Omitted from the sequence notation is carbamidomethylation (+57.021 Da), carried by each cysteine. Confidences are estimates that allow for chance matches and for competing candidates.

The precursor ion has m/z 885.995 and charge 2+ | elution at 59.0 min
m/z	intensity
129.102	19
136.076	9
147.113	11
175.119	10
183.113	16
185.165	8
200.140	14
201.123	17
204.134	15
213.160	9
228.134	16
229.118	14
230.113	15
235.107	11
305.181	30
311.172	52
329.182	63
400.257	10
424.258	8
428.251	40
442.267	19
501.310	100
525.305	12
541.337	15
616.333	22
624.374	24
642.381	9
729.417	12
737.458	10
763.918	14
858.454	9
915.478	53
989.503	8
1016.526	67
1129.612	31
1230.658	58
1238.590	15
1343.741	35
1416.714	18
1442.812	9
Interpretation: VTQVLTLTGEIDPVTGK (99%)
Modified residues: none
Theoretical neutral mass: 1769.9775 Da
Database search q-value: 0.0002
Source protein: Moesin/ezrin/radixin homolog 1 (PSYICH_LOCUS12471, A0A9P0D1A4)
Organism: Psylliodes chrysocephalus
Order not shown by the fragments: V1-T2, D12-V14
Fragment annotation:
| m/z | ion |
|---|---|
| 129.102 | y1-H2O |
| 147.113 | y1 |
| 183.113 | b2-H2O |
| 185.165 | int VL-CO |
| 200.140 | int QV-CO |
| 201.123 | b2 |
| 204.134 | y2 |
| 213.160 | int VL |
| 228.134 | int QV |
| 229.118 | int ID |
| 230.113 | int TQ |
| 305.181 | y3 |
| 311.172 | b3-H2O |
| 329.182 | b3 |
| 400.257 | a4 |
| 428.251 | b4 |
| 442.267 | int TQVL |
| 541.337 | b5 |
| 616.333 | y6 |
| 624.374 | b6-H2O |
| 642.381 | b6 |
| 729.417 | y7 |
| 737.458 | b7-H2O |
| 858.454 | y8 |
| 915.478 | y9 |
| 1016.526 | y10 |
| 1129.612 | y11 |
| 1230.658 | y12 |
| 1343.741 | y13 |
| 1442.812 | y14 |

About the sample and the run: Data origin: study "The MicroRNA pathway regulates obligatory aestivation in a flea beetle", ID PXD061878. Organism(s): Psylliodes chrysocephalus. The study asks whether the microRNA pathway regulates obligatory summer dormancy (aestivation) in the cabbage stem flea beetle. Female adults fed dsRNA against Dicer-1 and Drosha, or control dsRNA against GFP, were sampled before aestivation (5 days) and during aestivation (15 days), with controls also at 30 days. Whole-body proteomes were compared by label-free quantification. Recorded for this sample: material: whole body, adult females (pool of 4). Digestion: trypsin. Instrument: Q Exactive; fragmentation: HCD.